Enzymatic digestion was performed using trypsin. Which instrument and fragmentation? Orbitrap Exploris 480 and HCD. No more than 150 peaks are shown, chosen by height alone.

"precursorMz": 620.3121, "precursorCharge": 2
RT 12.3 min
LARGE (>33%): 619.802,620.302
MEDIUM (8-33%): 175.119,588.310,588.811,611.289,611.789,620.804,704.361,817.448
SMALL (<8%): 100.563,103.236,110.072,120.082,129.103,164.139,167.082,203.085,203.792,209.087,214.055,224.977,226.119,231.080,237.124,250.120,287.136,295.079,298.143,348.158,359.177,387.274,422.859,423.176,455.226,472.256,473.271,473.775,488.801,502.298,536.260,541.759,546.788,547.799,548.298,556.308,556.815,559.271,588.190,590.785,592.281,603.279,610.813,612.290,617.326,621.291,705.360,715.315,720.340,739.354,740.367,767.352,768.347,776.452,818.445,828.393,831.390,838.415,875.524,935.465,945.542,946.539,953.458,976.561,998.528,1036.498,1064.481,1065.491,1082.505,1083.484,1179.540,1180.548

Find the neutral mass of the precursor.
1238.610 Da, the result of (m/z minus 1.00728) times 2.

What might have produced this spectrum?
* M[+15.9949]M[+15.9949]KISDDVLR (0.99)

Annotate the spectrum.
175.119	y1 +R
387.274	y3 +VL
502.298	y4 +D
617.326	y5 +D
704.361	y6 +S
817.448	y7 +I
945.542	y8 +K
473.271	y8²⁺
546.788	y9²⁺ +M[+15.9949]
295.079	b2 +M[+15.9949]M[+15.9949]
423.176	b3 +K
536.260	b4 +I
1065.491	b9
231.080	b2-CH4SO
359.177	b3-CH4SO
588.310	prec-CH4SO²⁺
473.775	y8²⁺ 13C
588.811	prec-CH4SO²⁺ 13C
705.360	y6 13C
818.445	y7 13C
946.539	y8 13C

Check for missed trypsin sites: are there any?
1, after K3.

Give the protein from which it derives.
Small ribosomal subunit protein bS6 (rpsF, A0A8S0X354), residues 78 to 87.

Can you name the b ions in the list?
b2, b3, b4 and b9.

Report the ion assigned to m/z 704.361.
The peak at m/z 704.361 is assigned to y6, which represents the last 6 residues (SDDVLR), charge 1+.